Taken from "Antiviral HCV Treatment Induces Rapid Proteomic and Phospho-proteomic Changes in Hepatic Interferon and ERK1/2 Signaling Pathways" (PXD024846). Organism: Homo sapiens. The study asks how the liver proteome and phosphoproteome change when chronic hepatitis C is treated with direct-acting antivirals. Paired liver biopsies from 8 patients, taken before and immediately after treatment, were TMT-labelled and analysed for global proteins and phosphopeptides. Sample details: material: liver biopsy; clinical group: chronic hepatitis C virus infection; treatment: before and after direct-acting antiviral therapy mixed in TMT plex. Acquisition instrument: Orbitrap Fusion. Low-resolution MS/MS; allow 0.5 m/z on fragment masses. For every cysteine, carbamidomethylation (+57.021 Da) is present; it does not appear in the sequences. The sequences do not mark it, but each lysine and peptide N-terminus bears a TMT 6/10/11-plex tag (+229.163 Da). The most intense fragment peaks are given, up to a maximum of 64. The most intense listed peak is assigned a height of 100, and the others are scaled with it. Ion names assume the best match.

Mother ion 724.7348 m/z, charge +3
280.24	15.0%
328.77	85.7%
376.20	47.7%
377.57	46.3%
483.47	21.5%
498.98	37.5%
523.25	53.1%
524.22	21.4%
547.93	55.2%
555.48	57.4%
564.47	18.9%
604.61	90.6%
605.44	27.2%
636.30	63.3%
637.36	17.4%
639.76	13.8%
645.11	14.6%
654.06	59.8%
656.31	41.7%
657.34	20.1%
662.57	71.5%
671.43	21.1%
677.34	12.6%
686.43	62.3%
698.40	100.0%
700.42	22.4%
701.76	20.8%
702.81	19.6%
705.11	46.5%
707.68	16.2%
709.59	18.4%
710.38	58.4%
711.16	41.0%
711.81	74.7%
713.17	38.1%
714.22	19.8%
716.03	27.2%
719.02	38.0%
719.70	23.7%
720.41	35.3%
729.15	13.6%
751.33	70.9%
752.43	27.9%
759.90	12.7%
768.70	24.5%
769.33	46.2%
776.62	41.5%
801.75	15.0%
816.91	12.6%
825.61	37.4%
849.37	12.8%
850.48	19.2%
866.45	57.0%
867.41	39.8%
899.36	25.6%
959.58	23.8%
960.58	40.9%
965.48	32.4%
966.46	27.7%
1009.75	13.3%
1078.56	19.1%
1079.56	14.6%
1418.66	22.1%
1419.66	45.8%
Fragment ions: 376.20 y(1) | 523.25 y(2) | 636.30 y(3) | 751.33 y(4) | 866.45 y(5) | 1078.56 y(7) | 1418.66 y(10) | 710.38 y(10)²⁺ | 547.93 b(5)²⁺ | 654.06 b(7)²⁺ | 711.81 b(8)²⁺ | 769.33 b(9)²⁺ | 825.61 b(10)²⁺ | 899.36 b(11)²⁺ | 849.37 y(5)-NH3 | 656.31 b(2)-H3PO4 | 328.77 b(2)-H3PO4²⁺ | 498.98 b(5)-H3PO4²⁺ | 555.48 b(6)-H3PO4²⁺ | 662.57 b(8)-H3PO4²⁺ | 719.70 b(9)-H3PO4²⁺ | 759.90 b(9)-H2O²⁺ | 776.62 b(10)-H3PO4²⁺ | 377.57 b(2)²⁺ or b(3)-H3PO4²⁺ | 483.47 y(6)²⁺ or b(4)²⁺ | 604.61 y(8)²⁺ or b(6)²⁺ | 816.91 b(10)-NH3²⁺ or b(10)-H2O²⁺ | 965.48 y(6) or b(4) | 719.02 precursor-H2O³⁺ | 524.22 y(2) M+1 | 637.36 y(3) M+1 | 657.34 b(2)-H3PO4 M+1 | 752.43 y(4) M+1 | 867.41 y(5) M+1 | 1079.56 y(7) M+1
Interpretation: KS[Phospho]PNELVDDLFK (confidence 0.99)
Elemental formula: C87[13C]12H162N18[15N]3O30P
Theoretical neutral mass: 2171.1848 Da
Precursor mass error: -1.0 ppm
Explained intensity: 64%
Bonds covered: 7 of 11
Taxon: Homo sapiens